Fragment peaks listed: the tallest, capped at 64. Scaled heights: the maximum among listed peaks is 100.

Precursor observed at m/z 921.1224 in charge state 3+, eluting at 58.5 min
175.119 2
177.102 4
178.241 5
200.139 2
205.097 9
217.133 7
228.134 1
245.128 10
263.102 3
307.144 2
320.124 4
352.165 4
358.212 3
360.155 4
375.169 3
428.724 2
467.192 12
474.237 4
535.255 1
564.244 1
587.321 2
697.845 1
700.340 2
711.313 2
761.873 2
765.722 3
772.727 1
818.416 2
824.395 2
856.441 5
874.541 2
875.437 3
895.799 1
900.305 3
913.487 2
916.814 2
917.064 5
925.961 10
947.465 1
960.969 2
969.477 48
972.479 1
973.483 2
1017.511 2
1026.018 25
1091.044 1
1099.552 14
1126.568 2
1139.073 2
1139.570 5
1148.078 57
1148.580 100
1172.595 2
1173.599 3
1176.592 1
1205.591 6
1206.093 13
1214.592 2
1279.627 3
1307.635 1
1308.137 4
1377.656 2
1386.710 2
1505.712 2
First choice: FGFDPFISTNIQYFLDRFYTNR
Posterior probability: 99%
Mods: none; Molecular formula: C132H181N31O35; Theoretical neutral mass: 2760.3336 Da; Matched intensity: 88%; Bond coverage: 15 of 21; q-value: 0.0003; Measured neutral mass: 2760.345 Da; Order not fixed by the main ion series: Y13-D16, F18-N21
Peak annotations: 175.12 y1; 700.34 y5; 856.44 y6; 428.72 y6²⁺; 697.85 y10²⁺; 761.87 y11²⁺; 818.42 y12²⁺; 875.44 y13²⁺; 925.96 y14²⁺; 969.48 y15²⁺; 1026.02 y16²⁺; 1099.55 y17²⁺; 1148.08 y18²⁺; 1205.59 y19²⁺; 1307.64 y21²⁺; 205.10 b2; 352.17 b3; 467.19 b4; 564.24 b5; 711.31 b6; 824.40 b7; 1214.59 y9-NH3; 1377.66 y10-NH3; 1505.71 y11-NH3; 960.97 y15-NH3²⁺; 1017.51 y16-NH3²⁺; 1091.04 y17-NH3²⁺; 1139.07 y18-H2O²⁺; 1139.57 y18-NH3²⁺; 177.10 a2; 217.13 int. PF-CO; 245.13 int. PF; 263.10 int. FD; 320.12 int. GFD; 358.21 int. PFI; 360.16 int. FDP; 1148.58 y18²⁺ iso1; 1206.09 y19²⁺ iso1; 1308.14 y21²⁺ iso1
Likely co-fragmented peptide: NIM(ox)VIPDLYLNAGGVTVSYFEWLK, charge 3, m/z 920.14; its peaks: 228.13 b2; 375.17 b3; 474.24 b4; 587.32 b5; 972.48 y7; 1172.60 y9

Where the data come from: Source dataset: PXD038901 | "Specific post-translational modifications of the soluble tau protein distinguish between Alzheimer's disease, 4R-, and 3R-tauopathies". Organism of origin: Homo sapiens. Sample details: material: post mortem brain cortex. Proteins were subjected to digestion with trypsin. Recorded with HCD fragmentation (instrument: Orbitrap Fusion Lumos).